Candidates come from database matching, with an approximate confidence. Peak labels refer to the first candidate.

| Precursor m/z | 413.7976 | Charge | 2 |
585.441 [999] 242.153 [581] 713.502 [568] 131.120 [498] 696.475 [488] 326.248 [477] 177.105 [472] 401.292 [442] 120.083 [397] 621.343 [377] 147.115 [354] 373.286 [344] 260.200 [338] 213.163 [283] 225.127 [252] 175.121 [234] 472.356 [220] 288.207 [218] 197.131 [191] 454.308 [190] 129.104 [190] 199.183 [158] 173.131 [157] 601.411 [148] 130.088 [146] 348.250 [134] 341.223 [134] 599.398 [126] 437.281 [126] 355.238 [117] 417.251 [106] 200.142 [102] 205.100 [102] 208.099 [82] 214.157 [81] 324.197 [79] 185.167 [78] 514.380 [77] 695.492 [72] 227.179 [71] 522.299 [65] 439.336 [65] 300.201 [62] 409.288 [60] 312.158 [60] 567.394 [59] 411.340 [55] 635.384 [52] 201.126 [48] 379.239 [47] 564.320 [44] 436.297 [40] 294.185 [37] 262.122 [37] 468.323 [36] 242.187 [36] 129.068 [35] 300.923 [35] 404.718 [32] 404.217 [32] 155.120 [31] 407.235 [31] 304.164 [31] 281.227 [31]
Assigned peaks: 147.115 [y1] | 260.200 [y2] | 373.286 [y3] | 472.356 [y4] | 585.441 [y5] | 713.502 [y6] | 242.153 [b2] | 355.238 [b3] | 454.308 [b4] | 567.394 [b5] | 129.104 [y1-H2O] | 130.088 [y1-NH3] | 242.187 [y2-H2O] | 696.475 [y6-NH3] | 225.127 [b2-NH3] | 436.297 [b4-H2O] | 437.281 [b4-NH3] | 214.157 [a2] | 185.167 [int. LV-CO] | 199.183 [int. LI-CO] | 213.163 [int. LV] | 227.179 [int. LI] | 326.248 [int. LVL] | 341.223 [int. QLV] | 439.336 [int. LVLI]
Peptide call: IQLVLIK
ID confidence: tentative
Alternative assignments: LQLVILK [tentative]
These differ only by I and L, which have the same mass.
Neutral mass: 825.581 Da

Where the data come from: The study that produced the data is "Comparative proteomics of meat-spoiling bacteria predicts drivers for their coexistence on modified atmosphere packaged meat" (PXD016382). Conditions of this sample: material: bacterial cells; medium: meat simulation medium; time: exponential growth phase. Enzyme used for proteolysis: trypsin. The measurements used Q Exactive HF-X as the mass spectrometer and HCD for fragmentation.